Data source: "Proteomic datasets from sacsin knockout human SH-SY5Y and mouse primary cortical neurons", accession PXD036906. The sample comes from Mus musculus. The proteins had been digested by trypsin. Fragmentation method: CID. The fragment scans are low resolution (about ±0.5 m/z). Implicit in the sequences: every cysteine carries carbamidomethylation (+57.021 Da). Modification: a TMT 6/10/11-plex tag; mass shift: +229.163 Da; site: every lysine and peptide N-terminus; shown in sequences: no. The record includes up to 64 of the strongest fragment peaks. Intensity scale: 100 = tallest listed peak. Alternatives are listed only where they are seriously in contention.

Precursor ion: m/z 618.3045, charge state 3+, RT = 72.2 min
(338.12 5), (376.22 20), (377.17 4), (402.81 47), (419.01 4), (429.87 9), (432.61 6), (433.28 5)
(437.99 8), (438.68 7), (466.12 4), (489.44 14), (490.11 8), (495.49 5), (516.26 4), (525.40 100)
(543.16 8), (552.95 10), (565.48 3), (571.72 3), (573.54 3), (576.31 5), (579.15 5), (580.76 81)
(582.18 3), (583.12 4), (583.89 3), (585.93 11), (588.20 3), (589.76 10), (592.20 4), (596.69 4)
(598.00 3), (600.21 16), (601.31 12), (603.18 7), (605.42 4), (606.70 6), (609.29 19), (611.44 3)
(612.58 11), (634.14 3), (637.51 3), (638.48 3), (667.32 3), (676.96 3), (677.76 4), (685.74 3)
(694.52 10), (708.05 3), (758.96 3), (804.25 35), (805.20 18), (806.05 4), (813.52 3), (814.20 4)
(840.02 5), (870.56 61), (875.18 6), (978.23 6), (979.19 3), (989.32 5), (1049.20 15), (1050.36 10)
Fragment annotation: 338.12 (y2), 402.81 (y6++), 437.99 (y7++), 466.12 (y3), 525.40 (b6++), 579.15 (y4), 588.20 (y9++), 694.52 (b9++), 804.25 (y6), 805.20 (y6 isotope), 875.18 (y7), 978.23 (b5), 979.19 (b5 isotope), 989.32 (y8), 1049.20 (b6), 1050.36 (b6 isotope)
Top candidate: WM(ox)DWNAPQIQYR
Chance of being right: 0.99
Mods: oxidation on M2 | Elemental formula: C82[13C]4H122N21[15N]O22S | Theoretical neutral mass: 1851.8929 Da | Precursor mass error: -0.7 ppm | Share of listed intensity explained: 40% | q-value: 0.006 | Source protein: Neural cell adhesion molecule L1 (L1cam, P11627) | Protein positions: 739-750